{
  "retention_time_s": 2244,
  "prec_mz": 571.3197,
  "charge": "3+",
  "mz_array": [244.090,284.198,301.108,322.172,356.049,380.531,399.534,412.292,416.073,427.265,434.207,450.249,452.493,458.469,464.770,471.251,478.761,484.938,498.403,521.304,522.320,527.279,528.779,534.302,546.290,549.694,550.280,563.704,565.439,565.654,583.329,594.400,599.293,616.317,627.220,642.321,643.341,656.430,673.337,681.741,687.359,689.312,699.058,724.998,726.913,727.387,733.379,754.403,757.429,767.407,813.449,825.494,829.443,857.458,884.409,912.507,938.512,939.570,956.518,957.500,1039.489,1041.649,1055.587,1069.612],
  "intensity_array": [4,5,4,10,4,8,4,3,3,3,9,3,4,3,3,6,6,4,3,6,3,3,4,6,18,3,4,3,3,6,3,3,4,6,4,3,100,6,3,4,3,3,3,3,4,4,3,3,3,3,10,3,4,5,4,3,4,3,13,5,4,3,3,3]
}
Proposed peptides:
1. LKAIVMDQGLPLEER - fairly confident
Mods: none
Molecular formula: C75H130N20O23S
Theoretical neutral mass: 1710.9338 Da
Intensity explained: 53%
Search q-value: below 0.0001
Species: Brucella abortus
Neutral mass: 1710.937 Da
Order taken from the database: L1-M6, L12-R15
Fragment matches:
m/z 643.34: y5
m/z 546.29: y4
m/z 956.52: b9
m/z 322.17: y5^2
m/z 813.45: y7
m/z 478.76: b9^2
m/z 471.25: y8^2
m/z 565.65: parent-17^3
m/z 284.20: AIV internal
m/z 244.09: DQ internal
m/z 528.78: y9^2
m/z 938.51: b9-18
m/z 1039.49: y9-17
m/z 450.25: b8^2
m/z 1069.61: b10
m/z 754.40: b7-17
m/z 412.29: KAIV internal

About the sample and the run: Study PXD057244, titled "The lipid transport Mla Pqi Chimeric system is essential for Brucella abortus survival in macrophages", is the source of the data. This sample is of Brucella abortus origin. Sample details: material: cell lysate; extract: Strep-tag affinity pull-down of MpcA (MagStrep XT beads). The protease here was trypsin. MS instrument: timsTOF Pro.